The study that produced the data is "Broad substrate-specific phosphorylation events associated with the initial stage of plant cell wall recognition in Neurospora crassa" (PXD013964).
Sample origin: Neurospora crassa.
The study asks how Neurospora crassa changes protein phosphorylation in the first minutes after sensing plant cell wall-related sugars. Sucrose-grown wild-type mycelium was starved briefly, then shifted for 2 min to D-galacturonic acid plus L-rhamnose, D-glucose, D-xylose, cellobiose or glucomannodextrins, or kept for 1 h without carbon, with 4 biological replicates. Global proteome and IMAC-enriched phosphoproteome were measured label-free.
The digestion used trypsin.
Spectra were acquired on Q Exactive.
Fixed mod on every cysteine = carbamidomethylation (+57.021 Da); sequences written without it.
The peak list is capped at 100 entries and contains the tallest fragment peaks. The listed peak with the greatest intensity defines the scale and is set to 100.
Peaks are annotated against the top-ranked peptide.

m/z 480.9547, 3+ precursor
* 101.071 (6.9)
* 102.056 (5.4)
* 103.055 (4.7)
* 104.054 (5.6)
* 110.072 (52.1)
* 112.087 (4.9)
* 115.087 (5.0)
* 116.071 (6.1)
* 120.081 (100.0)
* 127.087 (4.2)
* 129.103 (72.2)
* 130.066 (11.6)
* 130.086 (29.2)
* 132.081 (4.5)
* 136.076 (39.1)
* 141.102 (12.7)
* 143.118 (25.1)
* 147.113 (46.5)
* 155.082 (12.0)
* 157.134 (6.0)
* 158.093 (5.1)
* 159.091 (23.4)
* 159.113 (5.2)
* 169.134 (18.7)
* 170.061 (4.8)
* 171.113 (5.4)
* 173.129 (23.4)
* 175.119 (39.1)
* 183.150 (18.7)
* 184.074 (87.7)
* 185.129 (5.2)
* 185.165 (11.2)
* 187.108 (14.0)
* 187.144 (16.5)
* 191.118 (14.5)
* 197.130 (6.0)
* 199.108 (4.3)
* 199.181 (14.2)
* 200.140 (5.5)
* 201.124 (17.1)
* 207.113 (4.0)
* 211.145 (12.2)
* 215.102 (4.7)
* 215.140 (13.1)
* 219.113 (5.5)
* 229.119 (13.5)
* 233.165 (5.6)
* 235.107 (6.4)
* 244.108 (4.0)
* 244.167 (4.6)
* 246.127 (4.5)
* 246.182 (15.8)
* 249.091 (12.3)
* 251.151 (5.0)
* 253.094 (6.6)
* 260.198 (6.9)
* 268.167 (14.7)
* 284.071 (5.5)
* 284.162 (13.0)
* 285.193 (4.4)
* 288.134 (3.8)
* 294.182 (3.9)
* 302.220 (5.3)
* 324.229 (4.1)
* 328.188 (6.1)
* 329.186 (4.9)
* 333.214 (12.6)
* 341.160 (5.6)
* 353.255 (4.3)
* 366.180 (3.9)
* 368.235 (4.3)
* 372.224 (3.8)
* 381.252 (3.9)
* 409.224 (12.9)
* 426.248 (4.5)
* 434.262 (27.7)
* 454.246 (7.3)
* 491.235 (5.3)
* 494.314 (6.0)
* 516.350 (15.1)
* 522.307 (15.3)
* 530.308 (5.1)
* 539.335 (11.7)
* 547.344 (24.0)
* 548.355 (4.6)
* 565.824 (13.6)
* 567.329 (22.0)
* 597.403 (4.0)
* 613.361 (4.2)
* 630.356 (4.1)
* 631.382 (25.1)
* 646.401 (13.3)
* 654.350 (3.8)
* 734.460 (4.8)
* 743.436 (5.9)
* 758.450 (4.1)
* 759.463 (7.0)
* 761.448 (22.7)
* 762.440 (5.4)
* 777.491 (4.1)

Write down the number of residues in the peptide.
13 amino acid residues.

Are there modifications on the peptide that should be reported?
Negative.

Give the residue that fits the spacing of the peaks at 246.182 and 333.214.
The distance between the peaks is 87.032, which fits the residue mass of serine (S), 87.032.

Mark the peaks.
- y1 +K, 147.113
- y2 +V, 246.182
- y3 +S, 333.214
- y4 +T, 434.262
- y5 +L, 547.344
- y7 +DV, 761.448
- y9^2 +LI, 494.314
- b2 +WG, 244.108
- b3 +P, 341.160
- b4 +L, 454.246
- b5 +L, 567.329
- y1-18, 129.103
- y1-17, 130.086
- y7-18, 743.436
- y7-18^2, 372.224
- a4, 426.248
- a5, 539.335
- int(GPL), 268.167
- int(PLL), 324.229
- int(IDV), 328.188
- int(GPLL), 381.252
- imm. W, 159.091

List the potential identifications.
WGPLLIDVLTSVK, probability 99%

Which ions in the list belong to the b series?
b2, b3, b4 and b5.

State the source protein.
Sulfite reductase [NADPH] subunit beta (cys-4, Q7S8U6), residues 396 to 408.

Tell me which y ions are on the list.
y1, y2, y3, y4, y5, y7 and y9.

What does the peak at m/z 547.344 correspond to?
For m/z 547.344, the assignment is y5: the last 5 residues (LTSVK), charge 1+.